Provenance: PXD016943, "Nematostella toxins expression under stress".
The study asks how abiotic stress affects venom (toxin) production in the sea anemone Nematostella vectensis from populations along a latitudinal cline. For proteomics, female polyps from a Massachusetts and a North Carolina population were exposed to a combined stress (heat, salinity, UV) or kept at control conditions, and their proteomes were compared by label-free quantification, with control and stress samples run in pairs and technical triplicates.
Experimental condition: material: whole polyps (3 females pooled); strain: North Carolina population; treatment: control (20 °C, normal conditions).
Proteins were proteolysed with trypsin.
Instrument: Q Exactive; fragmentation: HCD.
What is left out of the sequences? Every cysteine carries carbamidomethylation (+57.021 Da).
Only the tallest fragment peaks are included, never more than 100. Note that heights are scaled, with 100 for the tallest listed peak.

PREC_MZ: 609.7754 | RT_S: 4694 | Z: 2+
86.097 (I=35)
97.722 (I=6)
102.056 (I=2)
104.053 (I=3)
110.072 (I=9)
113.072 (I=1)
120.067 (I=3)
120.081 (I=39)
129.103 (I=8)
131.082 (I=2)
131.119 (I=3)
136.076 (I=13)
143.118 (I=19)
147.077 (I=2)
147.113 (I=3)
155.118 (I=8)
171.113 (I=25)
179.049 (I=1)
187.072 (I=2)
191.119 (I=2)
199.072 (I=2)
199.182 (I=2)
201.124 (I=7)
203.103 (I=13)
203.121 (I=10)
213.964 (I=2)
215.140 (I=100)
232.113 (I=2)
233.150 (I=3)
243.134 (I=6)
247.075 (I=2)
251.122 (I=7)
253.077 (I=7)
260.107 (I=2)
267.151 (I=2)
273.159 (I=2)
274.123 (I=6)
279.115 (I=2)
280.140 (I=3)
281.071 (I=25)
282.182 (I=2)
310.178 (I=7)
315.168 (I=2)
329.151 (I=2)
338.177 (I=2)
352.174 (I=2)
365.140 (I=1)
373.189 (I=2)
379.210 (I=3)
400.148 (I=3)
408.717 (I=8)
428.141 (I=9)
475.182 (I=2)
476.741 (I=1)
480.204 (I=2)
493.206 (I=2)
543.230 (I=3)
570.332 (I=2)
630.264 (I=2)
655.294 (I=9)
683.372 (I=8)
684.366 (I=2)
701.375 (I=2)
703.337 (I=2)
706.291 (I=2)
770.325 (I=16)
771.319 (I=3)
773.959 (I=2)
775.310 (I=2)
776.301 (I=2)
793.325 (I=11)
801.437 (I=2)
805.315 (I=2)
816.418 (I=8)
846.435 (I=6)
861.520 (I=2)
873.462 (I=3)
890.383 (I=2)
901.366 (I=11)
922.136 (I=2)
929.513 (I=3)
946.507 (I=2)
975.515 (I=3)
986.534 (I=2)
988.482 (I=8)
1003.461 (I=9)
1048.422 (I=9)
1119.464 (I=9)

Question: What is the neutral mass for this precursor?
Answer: Using (m/z − 1.00728) × 2, the mass is 1217.536 Da.

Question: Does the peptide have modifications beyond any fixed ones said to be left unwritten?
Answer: No, there is none to report.

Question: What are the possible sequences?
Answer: VAFMDTDEYK (99%)

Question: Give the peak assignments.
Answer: {"y1": 147.113, "y2": 310.178, "y5": 655.294, "y6": 770.325, "y7": 901.366, "y8": 1048.422, "y9": 1119.464, "b2": 171.113, "y1-H2O": 129.103, "a2": 143.118, "E immonium": 102.056, "M immonium": 104.053, "F immonium": 120.081, "Y immonium": 136.076}

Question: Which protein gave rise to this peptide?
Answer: Succinate dehydrogenase [ubiquinone] iron-sulfur subunit, mitochondrial (NEMVEDRAFT_v1g181975, A7RU24), residues 232 to 241.